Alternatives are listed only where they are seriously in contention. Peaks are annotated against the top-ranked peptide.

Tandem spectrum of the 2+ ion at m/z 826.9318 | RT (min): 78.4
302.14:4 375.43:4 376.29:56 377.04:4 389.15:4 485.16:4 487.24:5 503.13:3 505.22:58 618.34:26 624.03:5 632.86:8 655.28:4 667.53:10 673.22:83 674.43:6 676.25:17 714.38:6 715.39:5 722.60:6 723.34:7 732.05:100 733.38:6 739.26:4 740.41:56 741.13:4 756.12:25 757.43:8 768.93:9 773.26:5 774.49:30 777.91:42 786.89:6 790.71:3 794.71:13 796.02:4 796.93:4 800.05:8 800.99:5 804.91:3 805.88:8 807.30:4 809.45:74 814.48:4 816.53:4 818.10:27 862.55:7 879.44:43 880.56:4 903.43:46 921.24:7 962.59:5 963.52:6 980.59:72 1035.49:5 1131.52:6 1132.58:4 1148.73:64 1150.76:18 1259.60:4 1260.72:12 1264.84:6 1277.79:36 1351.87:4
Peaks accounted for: {"y1 +K(+229.16)": 376.29, "y2 +E": 505.22, "y3 +L": 618.34, "y5 +FN": 879.44, "y6 +T": 980.59, "y7 +K(+42.01)": 1150.76, "y8 +N": 1264.84, "y8++": 632.86, "y9 +S": 1351.87, "y9++": 676.25, "y10++ +Q": 740.41, "b2 +(+42.01)-MQ": 302.14, "b3 +S": 389.15, "b4 +N": 503.13, "b5 +K(+42.01)": 673.22, "b6 +T": 774.49, "b7 +F": 921.24, "b8 +N": 1035.49, "b9 +L": 1148.73, "b10 +E": 1277.79, "y2-H2O": 487.24, "y4-H2O": 714.38, "y5-NH3": 862.55, "y6-H2O": 962.59, "y6-NH3": 963.52, "y9-H2O++": 667.53, "b4-H2O": 485.16, "b5-H2O": 655.28, "b6-NH3": 757.43, "b7-H2O": 903.43, "b9-NH3": 1131.52, "b10-H2O": 1259.60, "b10-NH3": 1260.72, "precursor-H2O++": 818.10, "y5 iso1": 880.56}
Leading candidate: (+42.01)-MQSNK(+42.01)TFNLEK(+229.16)
Reliability: 99%
Alternative assignments: n/a
Formula: C69[13C]4H118N17[15N]O23S | Calculated monoisotopic mass: 1651.8442 Da | Cleavages seen: 10 of 10 | Species: Homo sapiens | Precursor neutral mass: 1651.849 Da | Order taken from the database: none

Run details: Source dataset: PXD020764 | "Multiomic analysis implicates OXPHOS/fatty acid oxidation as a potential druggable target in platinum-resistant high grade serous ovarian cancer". Taxon: Homo sapiens. Conditions of this sample: material: cells; health: high grade serous ovarian cancer; extract: acetyl-lysine peptide enrichment (acetylome); multiplexed conditions: cell line pairs (platinum-sensitive and resistant), carboplatin 8 h, 24 h or vehicle, plus bridge channel. Protease used: trypsin. The instrument was Orbitrap Fusion, and the fragmentation method was CID. Fragment tolerance: 0.5 m/z.